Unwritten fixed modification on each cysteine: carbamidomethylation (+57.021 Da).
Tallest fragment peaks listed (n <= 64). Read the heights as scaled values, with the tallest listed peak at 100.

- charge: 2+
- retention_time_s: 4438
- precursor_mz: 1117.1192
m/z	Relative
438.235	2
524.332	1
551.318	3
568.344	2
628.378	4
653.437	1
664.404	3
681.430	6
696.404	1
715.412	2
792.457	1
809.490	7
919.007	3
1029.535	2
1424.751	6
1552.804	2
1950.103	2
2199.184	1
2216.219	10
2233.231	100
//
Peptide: QGVIGLIQPGLQGEQSPGLSVR
Certainty: 90%
Modified residues: none
Monoisotopic mass: 2232.2226 Da
Share of listed intensity explained: 89%
Cleavages seen: 6 of 21
Order taken from the database: Q1-L6, P9-Q12, G13-Q15, P17-R22
Marked peaks:
ion	m/z
b5-NH3	438.235
b6-NH3	551.318
b6	568.344
y6	628.378
a7	653.437
b7-NH3	664.404
b7	681.430
y7	715.412
b8-NH3	792.457
b8	809.490
y10	1029.535
y14	1424.751
y15	1552.804
parent	2233.231

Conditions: organism=Flavobacterium johnsoniae. The sample: medium: CYE medium. Proteolysis was carried out with trypsin. Instrument for these spectra: timsTOF Pro.